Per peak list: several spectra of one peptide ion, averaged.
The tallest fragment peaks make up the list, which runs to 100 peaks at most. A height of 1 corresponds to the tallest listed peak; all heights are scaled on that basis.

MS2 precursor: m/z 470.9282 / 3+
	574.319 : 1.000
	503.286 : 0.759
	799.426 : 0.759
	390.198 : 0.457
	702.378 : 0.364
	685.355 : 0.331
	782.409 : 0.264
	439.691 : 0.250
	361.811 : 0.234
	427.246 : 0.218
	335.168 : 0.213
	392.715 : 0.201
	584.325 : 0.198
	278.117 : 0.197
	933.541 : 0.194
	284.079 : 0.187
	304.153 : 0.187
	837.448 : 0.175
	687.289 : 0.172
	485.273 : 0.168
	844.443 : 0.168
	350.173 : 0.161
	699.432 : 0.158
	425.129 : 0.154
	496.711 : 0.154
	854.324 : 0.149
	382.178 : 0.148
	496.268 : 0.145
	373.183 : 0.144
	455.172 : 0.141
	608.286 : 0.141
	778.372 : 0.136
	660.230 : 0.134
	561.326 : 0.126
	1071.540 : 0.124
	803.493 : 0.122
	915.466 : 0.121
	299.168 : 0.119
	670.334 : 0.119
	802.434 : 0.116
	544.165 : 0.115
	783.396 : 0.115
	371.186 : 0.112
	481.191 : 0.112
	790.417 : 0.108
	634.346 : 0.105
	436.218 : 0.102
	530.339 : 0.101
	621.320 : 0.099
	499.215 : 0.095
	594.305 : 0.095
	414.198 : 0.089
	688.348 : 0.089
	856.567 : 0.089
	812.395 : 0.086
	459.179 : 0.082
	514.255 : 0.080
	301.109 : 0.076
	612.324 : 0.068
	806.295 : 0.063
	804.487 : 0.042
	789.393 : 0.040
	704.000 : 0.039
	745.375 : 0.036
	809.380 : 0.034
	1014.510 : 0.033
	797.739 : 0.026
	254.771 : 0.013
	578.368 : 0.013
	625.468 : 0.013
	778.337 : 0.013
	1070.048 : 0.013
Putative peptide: IVQGDVPQALTNR
Estimated probability: 90%
Modified residues: none; Chemical formula: C60H103N19O20; Share of listed intensity explained: 39%; Residues whose order the peaks leave open: I1-V6, T11-R13
Identified fragments: 301.11 = internal-QGD, 390.20 = y3, 485.27 = y4-H2O, 503.29 = y4, 574.32 = y5, 584.33 = a6, 594.31 = b6-H2O, 612.32 = b6, 685.36 = y6-NH3, 702.38 = y6, 782.41 = y7-NH3, 799.43 = y7

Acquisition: The sample was sourced from Zea mays. Acquired with CID fragmentation.